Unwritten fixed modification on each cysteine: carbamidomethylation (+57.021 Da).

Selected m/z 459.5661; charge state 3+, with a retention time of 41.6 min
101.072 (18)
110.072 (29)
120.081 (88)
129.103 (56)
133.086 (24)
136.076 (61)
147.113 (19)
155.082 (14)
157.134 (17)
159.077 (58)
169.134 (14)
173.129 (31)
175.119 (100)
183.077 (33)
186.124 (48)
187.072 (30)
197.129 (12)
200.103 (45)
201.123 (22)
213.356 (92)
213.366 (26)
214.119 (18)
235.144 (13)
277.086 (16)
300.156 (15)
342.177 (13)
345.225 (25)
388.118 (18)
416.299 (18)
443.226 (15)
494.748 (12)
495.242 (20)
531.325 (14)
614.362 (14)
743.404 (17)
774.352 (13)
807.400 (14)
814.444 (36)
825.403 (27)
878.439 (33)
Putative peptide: DAIAQAEM[Oxidation]DLKR
Confidence: 99%
Also possible: none close
PTMs: oxidation on M8
Formula: C56H97N17O21S
Precursor mass error: -0.1 ppm
Explained intensity: 33%
Bonds covered: 7 of 11
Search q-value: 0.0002
Protein match: Calcium uniporter protein, mitochondrial (MCU, Q8NE86)
Location: 322-333
Organism: Homo sapiens
Order not shown by the fragments: D1-A2, A4-Q5, E7-M8, L10-K11
Labelled peaks:
101.072  imm. Q
159.077  a2
175.119  y1
187.072  b2
300.156  b3
416.299  y3
494.748  y8-18(2+)
495.242  y8-17(2+)
531.325  y4
614.362  y5-64
743.404  y6-64
807.400  y6
814.444  y7-64
878.439  y7

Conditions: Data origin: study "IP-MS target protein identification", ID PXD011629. Digestion enzyme: trypsin. The fragmentation method was HCD.